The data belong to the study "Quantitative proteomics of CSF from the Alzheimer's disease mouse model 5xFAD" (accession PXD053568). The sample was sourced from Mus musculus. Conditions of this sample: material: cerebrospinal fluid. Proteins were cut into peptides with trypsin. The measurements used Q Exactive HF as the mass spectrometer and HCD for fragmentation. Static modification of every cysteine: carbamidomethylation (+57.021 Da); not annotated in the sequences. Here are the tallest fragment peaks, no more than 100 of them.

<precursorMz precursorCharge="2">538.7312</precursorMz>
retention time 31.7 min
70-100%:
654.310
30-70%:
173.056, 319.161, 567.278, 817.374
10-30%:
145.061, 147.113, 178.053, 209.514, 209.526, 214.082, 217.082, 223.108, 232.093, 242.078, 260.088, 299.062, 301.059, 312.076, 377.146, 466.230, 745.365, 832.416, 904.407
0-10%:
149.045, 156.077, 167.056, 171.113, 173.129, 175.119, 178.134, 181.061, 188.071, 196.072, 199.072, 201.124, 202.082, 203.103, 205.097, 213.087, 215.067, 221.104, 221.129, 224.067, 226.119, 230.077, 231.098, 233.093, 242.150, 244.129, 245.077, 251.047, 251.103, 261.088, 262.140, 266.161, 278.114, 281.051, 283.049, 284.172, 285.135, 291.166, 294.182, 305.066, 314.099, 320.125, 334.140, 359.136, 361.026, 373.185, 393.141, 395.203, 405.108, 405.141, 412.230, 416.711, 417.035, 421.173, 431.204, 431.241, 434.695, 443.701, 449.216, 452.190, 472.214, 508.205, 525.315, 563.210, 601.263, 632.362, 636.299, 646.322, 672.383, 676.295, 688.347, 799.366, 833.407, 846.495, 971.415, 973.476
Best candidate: DGSYSTFGDK
P(correct): 99%
Modifications: none; Chemical formula: C46H65N11O19; Calculated mass: 1075.4458 Da; Mass error: +1.9 ppm; Protein match: Alpha-2-macroglobulin-P (A2m, Q6GQT1); Location: 1022-1031; Neutral mass: 1075.448 Da
Ion assignments:
m/z 147.113: y1
m/z 262.140: y2
m/z 319.161: y3
m/z 466.230: y4
m/z 567.278: y5
m/z 654.310: y6
m/z 817.374: y7
m/z 904.407: y8
m/z 173.056: b2
m/z 260.088: b3
m/z 244.129: y2-H2O
m/z 636.299: y6-H2O
m/z 799.366: y7-H2O
m/z 443.701: y8-H2O++
m/z 472.214: y9-H2O++
m/z 242.078: b3-H2O
m/z 405.141: b4-H2O
m/z 145.061: a2
m/z 232.093: a3
m/z 205.097: int FG
m/z 223.108: int SY-CO
m/z 233.093: int SY-H2O
m/z 251.103: int SY
m/z 320.125: int FGD
m/z 421.173: int TFGD